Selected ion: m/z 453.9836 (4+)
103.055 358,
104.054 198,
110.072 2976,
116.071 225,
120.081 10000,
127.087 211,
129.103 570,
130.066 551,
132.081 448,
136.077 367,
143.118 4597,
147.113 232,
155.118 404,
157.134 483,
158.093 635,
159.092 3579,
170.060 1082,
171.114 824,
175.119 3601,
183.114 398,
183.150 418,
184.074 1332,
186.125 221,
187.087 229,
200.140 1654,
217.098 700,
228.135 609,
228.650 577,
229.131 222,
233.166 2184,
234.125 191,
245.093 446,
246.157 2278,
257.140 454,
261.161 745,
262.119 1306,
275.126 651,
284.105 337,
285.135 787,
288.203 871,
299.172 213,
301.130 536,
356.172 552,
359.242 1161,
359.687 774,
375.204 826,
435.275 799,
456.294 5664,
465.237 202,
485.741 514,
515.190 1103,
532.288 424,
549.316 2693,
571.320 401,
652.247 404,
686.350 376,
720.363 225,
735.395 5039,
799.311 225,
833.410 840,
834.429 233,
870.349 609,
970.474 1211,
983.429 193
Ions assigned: 175.12 = y1 +R, 246.16 = y2 +A, 359.24 = y3 +L, 456.29 = y4 +P, 228.65 = y4 2+, 571.32 = y5 +D, 686.35 = y6 +D, 833.41 = y7 +F, 970.47 = y8 +H, 485.74 = y8 2+, 261.16 = b2 +LF, 375.20 = b3 +N, 158.09 = y1-NH3, 229.13 = y2-NH3, 233.17 = a2, 200.14 = internal NL-CO, 228.14 = internal NL, 234.13 = internal FN-CO, 257.14 = internal FH-CO, 262.12 = internal FN, 275.13 = internal HH, 285.14 = internal FH, 299.17 = internal NLA, 356.17 = internal AFH, 515.19 = internal HFDD, 110.07 = immonium H, 120.08 = immonium F
Match: LFNLAFHHFDDPLAR
ID confidence: 0.99
Mods: none | Explained intensity: 57% | Bond coverage: 10 of 14 | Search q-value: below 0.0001

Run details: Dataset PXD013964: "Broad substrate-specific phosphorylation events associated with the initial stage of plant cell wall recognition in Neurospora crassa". This sample is of Neurospora crassa origin. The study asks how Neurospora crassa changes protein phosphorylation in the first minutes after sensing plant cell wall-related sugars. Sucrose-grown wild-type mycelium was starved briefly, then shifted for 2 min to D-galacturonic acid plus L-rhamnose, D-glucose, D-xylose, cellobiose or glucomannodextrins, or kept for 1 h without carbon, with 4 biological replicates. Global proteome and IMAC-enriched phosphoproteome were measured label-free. Recorded for this sample: strain: FGSC 2489; genotype: wild type; medium: Vogel's salts, pre-grown on 2% sucrose; treatment: cellobiose; dose: 0.5%; time: 2 minute. enzyme=trypsin. Data were collected on Q Exactive.